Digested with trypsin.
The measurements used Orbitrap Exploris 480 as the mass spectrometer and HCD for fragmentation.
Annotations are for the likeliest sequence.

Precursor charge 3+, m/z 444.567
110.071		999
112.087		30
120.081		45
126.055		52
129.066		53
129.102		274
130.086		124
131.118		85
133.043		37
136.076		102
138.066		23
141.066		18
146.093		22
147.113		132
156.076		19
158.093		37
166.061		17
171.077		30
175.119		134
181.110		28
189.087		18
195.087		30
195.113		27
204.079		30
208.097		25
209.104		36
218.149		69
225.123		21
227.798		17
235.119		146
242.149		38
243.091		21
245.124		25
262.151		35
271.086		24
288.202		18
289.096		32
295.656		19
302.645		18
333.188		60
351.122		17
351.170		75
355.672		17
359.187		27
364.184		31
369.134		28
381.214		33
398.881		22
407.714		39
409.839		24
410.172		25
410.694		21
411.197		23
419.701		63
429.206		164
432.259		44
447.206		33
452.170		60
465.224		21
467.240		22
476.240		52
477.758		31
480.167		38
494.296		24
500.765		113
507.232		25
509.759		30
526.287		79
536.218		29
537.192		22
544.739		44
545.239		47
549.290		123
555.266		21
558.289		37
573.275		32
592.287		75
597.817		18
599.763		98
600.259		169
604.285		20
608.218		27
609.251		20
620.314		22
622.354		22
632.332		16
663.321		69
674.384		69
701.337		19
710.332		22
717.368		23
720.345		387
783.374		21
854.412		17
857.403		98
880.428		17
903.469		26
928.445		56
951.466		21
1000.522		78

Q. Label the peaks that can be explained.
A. {"110.071": "imm H", "129.102": "y1-H2O", "130.086": "y1-NH3", "136.076": "imm Y", "147.113": "y1", "218.149": "y2", "235.119": "b2", "355.672": "b7(2+)", "364.184": "y3-NH3", "381.214": "y3", "398.881": "y11(3+)", "410.694": "b8-H2O(2+)", "419.701": "b8(2+)", "467.240": "b9-H2O(2+)", "476.240": "b9(2+)", "494.296": "y4", "500.765": "y9(2+)", "507.232": "internal PGSHQ", "549.290": "y10(2+)", "555.266": "b6-H2O", "573.275": "b6", "597.817": "y11(2+)", "604.285": "internal PPGSHQ", "620.314": "internal PGSHQL", "622.354": "y5", "710.332": "b7", "903.469": "y8", "1000.522": "y9"}

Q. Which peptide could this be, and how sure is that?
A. HPPPGSHQLYAK - very strong
Likely also present: IQC[Carbamidomethyl]AHGAC[Carbamidomethyl]VASR/3 at m/z 443.88, with y1 175.119, b2 242.149, y2 262.151, y3 333.188, y4 432.259, y5 592.287, y6 663.321, y7 720.345, y8 857.403, y9 928.445